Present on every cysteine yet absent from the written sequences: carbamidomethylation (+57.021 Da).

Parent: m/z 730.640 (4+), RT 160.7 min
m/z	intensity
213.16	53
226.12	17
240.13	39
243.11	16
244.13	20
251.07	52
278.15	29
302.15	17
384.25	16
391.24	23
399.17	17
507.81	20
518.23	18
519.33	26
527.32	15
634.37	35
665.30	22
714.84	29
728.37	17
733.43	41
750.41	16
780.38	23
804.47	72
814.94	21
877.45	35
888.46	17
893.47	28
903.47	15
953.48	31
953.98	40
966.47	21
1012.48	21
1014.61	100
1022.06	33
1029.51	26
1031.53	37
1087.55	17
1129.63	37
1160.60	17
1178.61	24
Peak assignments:
213.16 b(2)+
243.11 NQ internal
244.13 KD internal
278.15 y(2)+
302.15 FPG internal
391.24 y(3)+
507.81 y(9)++
518.23 MEKE internal
519.33 y(4)+
634.37 y(5)+
733.43 y(6)+
750.41 y(13)++
804.47 y(7)+
814.94 y(14)++
877.45 b(7)+
953.48 b(16)++
953.98 b(16)++ iso1
1014.61 y(9)+
1022.06 y(18)++
1031.53 b(9)+
1129.63 y(10)+
1178.61 b(10)+
Ranked matches:
- VLMEKEFPGFLENQKDPLAVDKIMK, 99%
PTMs: none
Molecular formula: C133H215N31O38S2
Share of listed intensity explained: 65%
Backbone bonds with an ion: 14 of 24
Source protein: Protein S100-A10 (S100A10, P60903)
Location: 33-57
Taxon: Homo sapiens
Stretches of unproven order: V1-L2, M3-F7, P8-G9, N13-K15, P17-L18, M24-K25

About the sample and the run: Species: Homo sapiens. Recorded for this sample: material: colon mucosa biopsy (sigmoid); clinical group: ulcerative colitis (non-inflamed tissue); method: nanoLC C18, Q Exactive Plus, positive DDA, label-free. enzyme=trypsin. Precursors were fragmented using HCD.